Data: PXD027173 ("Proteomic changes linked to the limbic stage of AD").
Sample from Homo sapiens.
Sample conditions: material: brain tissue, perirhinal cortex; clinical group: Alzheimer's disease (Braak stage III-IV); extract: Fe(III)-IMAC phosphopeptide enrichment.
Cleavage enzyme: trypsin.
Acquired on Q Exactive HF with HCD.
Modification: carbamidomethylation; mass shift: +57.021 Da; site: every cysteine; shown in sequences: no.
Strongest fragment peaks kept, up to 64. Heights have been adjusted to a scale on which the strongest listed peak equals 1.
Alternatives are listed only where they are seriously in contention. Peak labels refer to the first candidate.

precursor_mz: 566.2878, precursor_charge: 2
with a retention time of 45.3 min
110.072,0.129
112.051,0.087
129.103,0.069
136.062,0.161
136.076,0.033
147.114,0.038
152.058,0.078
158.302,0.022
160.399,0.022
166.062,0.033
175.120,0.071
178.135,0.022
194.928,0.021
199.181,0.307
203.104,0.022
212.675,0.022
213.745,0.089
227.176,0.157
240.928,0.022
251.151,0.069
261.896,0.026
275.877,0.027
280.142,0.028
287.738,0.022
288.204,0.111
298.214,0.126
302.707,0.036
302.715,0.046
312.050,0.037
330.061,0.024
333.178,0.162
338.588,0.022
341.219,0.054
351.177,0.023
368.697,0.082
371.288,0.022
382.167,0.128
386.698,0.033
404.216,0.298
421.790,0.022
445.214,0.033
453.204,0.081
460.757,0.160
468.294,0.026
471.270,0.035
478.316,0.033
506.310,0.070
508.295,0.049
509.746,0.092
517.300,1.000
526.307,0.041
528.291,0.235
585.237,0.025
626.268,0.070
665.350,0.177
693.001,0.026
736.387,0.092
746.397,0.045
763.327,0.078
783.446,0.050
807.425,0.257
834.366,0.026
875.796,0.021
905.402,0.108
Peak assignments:
- 175.120: y1 +R
- 288.204: y2 +L
- 626.268: y5 +GNS[Phospho]
- 763.327: y6 +H
- 382.167: y6++
- 834.366: y7 +A
- 905.402: y8 +A
- 453.204: y8++
- 509.746: y9++ +I
- 227.176: b2 +LI
- 298.214: b3 +A
- 506.310: b5 +AH
- 471.270: y4-H3PO4
- 528.291: y5-H3PO4
- 665.350: y6-H3PO4
- 333.178: y6-H3PO4++
- 736.387: y7-H3PO4
- 368.697: y7-H3PO4++
- 807.425: y8-H3PO4
- 404.216: y8-H3PO4++
- 460.757: y9-H3PO4++
- 746.397: b8-H3PO4
- 199.181: a2
- 478.316: a5
- 517.300: parent-H3PO4++
- 280.142: internal AAH
- 110.072: immonium H
ID: LIAAHGNS[Phospho]LR (prob. 99%)
Formula: C45H79N16O16P; Calculated mass: 1130.5598 Da; Cleavages seen: 7 of 9; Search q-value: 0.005; Observed mass: 1130.561 Da; Termini: one end was not made by the enzyme